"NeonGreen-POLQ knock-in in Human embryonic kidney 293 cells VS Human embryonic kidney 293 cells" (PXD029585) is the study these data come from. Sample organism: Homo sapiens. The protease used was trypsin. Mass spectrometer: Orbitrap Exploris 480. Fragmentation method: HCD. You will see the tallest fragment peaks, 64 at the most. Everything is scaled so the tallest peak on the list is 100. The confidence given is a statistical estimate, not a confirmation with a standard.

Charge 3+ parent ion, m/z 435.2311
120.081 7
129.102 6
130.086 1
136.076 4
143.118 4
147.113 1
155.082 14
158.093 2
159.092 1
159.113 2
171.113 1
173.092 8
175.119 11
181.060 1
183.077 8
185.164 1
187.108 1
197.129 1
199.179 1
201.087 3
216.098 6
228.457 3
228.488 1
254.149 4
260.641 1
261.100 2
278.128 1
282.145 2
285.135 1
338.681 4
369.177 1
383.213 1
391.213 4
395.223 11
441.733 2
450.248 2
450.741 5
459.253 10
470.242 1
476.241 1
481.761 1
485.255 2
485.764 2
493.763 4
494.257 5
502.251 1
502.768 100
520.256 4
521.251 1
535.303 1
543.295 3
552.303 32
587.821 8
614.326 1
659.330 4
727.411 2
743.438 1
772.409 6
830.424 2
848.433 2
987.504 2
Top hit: EAVSQLRELCR, confident, 99%
Formula: C53H94N18O18S; Theoretical neutral mass: 1302.6714 Da; Precursor error: +0.0 ppm; Explained intensity: 78%; Cleavages seen: 10 of 10; Source protein: Zinc finger protein 24 (ZNF24, P17028); Taxon: Homo sapiens; Measured neutral mass: 1302.671 Da; Stretches of unproven order: none
Assigned peaks:
502.768,y_8^2
552.303,y_9^2
175.119,y_1
395.223,y_6^2
459.253,y_7^2
173.092,a_2
183.077,b_2-H2O
587.821,y_10^2
216.098,int SQ
772.409,y_6-NH3
450.741,y_7-NH3^2
494.257,y_8-NH3^2
520.256,y_4
338.681,y_5^2
143.118,int AV-CO
659.330,y_5-NH3
391.213,y_3
493.763,y_8-H2O^2
201.087,b_2
543.295,y_9-H2O^2
159.113,int VS-CO
158.093,y_1-NH3
450.248,y_7-H2O^2
987.504,y_8-NH3
282.145,b_3-H2O
261.100,y_2-NH3
369.177,b_4-H2O
187.108,int VS
171.113,int AV
278.128,y_2